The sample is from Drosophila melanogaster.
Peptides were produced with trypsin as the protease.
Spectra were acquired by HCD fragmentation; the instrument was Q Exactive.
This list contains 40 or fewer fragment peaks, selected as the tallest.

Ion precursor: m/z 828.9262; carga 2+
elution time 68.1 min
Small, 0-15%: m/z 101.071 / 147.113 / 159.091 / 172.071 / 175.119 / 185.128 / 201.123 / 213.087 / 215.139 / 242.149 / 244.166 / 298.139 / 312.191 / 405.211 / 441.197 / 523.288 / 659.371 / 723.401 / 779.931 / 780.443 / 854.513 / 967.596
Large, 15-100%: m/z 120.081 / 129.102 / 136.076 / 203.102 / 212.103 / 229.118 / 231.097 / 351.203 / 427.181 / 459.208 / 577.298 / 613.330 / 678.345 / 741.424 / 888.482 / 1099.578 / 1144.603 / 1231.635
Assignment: TEIDVPNPLTPEFGK - near certain, 99%
Modifications: none
Monoisotopic mass: 1655.8407 Da
Precursor error: -1.7 ppm
Cleavages seen: 8 of 14
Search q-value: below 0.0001
Protein match: Ribosomal RNA-processing protein 42 (Rrp42, Q29QQ9)
Location: 64-78
Order not shown by the fragments: T1-E2, I3-D4, P6-N7, P8-L9, P11-E12, F13-G14
Fragment matches: 147.113 y_1, 351.203 y_3, 577.298 y_5, 678.345 y_6, 888.482 y_8, 1099.578 y_10, 231.097 b_2, 459.208 b_4, 129.102 y_1-H2O, 213.087 b_2-H2O, 441.197 b_4-H2O, 203.102 a_2, 201.123 internal ID-CO, 212.103 internal PN, 215.139 internal LT, 229.118 internal ID, 312.191 internal PLT, 523.288 internal PNPLT, 120.081 imm. F